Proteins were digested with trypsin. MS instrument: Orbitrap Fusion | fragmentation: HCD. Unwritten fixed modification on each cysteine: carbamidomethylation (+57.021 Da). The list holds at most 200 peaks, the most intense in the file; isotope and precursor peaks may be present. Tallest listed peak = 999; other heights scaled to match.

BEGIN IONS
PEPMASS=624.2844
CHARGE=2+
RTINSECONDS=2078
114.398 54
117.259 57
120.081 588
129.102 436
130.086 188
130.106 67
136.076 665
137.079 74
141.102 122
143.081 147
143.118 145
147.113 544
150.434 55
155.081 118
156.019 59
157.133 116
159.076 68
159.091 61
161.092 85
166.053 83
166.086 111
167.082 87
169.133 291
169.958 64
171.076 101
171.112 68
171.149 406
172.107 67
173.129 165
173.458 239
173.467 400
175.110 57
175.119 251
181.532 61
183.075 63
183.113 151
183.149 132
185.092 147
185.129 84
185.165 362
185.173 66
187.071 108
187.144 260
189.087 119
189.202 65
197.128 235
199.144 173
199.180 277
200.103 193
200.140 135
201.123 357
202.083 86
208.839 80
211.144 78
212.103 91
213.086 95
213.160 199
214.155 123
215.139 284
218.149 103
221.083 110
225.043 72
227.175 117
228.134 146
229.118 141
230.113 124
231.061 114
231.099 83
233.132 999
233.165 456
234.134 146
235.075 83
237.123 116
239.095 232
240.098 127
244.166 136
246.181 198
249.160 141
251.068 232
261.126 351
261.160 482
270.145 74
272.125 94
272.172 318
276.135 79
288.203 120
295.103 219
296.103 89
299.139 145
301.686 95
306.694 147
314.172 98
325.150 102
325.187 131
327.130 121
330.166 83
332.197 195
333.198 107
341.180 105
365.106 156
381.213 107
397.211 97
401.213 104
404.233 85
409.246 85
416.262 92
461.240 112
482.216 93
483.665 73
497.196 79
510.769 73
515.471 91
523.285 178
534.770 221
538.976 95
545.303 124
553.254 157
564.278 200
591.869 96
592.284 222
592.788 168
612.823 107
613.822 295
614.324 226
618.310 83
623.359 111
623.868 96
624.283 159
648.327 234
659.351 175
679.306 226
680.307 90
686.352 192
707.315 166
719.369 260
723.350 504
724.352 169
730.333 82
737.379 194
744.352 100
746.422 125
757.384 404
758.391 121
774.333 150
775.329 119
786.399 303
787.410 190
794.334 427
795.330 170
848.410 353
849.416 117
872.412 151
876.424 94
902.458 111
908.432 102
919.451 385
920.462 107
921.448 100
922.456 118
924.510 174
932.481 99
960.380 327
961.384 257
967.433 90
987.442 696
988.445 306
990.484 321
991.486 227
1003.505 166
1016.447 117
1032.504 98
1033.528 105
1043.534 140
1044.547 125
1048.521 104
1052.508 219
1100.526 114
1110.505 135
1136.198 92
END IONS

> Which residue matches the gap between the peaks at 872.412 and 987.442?
The gap comes to 115.030. The residue that fits is aspartate (D), residue mass 115.027.

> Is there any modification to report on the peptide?
Yes. Mods: oxidation on M1.

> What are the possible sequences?
M(ox)LDDAYNYVK - firm

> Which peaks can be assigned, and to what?
129.102	y_1-H2O
130.086	y_1-NH3
130.106	y_1-H2O+i
136.076	Y immonium
137.079	Y immonium+i
147.113	y_1
197.128	b_2-CH4SO
233.132	a_2
234.134	a_2+i
246.181	y_2
261.126	b_2
409.246	y_3
523.285	y_4
592.284	p-CH4SO^2
592.788	p-CH4SO^2+i
624.283	p^2
686.352	y_5
757.384	y_6
758.391	y_6+i
775.329	b_7-CH4SO
872.412	y_7
987.442	y_8
988.445	y_8+i
1100.526	y_9

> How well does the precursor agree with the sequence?
The m/z calculates to 624.2843, so the error is +0.2 ppm.

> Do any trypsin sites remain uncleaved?
There are none.